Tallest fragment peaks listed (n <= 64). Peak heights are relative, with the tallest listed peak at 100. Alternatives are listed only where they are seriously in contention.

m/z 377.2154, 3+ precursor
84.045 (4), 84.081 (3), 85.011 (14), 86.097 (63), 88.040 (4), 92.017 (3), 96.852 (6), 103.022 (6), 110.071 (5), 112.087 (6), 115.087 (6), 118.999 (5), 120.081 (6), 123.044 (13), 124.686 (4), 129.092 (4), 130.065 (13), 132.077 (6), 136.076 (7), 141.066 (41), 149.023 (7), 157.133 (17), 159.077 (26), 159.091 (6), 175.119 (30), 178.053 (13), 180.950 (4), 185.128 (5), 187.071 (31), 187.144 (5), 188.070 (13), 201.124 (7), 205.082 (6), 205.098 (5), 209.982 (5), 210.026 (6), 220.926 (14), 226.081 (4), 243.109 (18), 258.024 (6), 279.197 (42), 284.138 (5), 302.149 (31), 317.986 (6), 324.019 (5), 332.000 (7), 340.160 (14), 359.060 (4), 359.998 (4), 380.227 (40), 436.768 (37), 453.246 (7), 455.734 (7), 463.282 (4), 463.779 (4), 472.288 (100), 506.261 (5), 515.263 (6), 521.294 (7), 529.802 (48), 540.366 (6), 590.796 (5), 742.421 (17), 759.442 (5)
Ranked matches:
* ADALSDLLRR	99%
Mods: none
Molecular formula: C47H84N16O16
Error: -0.7 ppm
Cleavages seen: 6 of 9
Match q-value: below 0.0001
Protein: AMB antimetabolite synthetase AmbE (ambE, Q9I1H3)
Assignments:
472.288  y8^2+
86.097  immonium L/I
529.802  y9^2+
279.197  y4^2+
380.227  y6^2+
436.768  y7^2+
187.071  b2
175.119  y1
159.077  a2
742.421  y6-NH3
157.133  int(AL-CO)
201.124  int(LS)
112.087  immonium R-NH3
540.366  y4-NH3
759.442  y6
185.128  int(AL)
463.779  y8-H2O^2+ 13C
88.040  immonium D
463.282  y8-H2O^2+

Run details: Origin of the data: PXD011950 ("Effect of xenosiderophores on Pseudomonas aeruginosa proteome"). Sample organism: Pseudomonas aeruginosa PAO1. The sample: strain: PAO1; material: cell lysate; medium: iron-starvation medium. Peptides were generated by digestion with trypsin. Instrument of acquisition: Q Exactive.